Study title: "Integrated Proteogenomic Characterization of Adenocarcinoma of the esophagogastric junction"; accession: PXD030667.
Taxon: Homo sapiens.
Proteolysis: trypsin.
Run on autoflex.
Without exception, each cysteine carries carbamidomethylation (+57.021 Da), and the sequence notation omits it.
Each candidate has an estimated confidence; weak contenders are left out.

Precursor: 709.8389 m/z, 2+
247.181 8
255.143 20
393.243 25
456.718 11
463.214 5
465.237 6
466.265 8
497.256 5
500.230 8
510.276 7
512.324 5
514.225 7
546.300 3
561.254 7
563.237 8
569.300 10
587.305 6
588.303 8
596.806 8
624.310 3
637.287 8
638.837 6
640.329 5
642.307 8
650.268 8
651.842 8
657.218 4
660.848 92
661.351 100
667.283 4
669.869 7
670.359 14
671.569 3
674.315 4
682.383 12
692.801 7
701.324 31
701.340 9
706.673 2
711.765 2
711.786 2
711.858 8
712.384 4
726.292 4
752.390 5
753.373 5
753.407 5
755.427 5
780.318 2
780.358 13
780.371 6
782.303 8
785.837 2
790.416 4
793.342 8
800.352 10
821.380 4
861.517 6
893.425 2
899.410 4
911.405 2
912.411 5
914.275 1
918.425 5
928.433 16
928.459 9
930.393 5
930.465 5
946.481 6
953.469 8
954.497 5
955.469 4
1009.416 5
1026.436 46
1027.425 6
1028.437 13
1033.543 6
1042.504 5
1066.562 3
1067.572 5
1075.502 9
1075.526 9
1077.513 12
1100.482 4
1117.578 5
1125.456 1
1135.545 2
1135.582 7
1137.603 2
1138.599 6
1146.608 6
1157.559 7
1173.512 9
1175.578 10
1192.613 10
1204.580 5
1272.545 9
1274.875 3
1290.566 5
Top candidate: KGS[Phospho]LSNLMDFVK
Reliability: 98%
PTMs: phosphorylation on S3
Explained intensity: 50%
From protein: Cytosolic phospholipase A2 gamma (PLA2G4C, Q9UP65)
Position in protein: 335-346
Protein's organism: Homo sapiens
Precursor neutral mass: 1417.663 Da
Peak assignments: 255.143 (b3-H3PO4), 393.243 (y3), 569.300 (b6-H3PO4), 596.806 (y11-H3PO4++), 637.287 (y11-NH3++), 660.848 (precursor-H3PO4++), 661.351 (precursor-H3PO4++ iso1), 667.283 (b6), 682.383 (b7-H3PO4), 701.324 (precursor-NH3++), 752.390 (y6), 780.371 (b7), 911.405 (b8), 928.459 (b9-H3PO4), 953.469 (y8), 1009.416 (b9-NH3), 1026.436 (b9), 1066.562 (y9), 1075.526 (b10-H3PO4), 1135.582 (y10-H3PO4), 1173.512 (b10), 1192.613 (y11-H3PO4), 1272.545 (b11), 1290.566 (y11)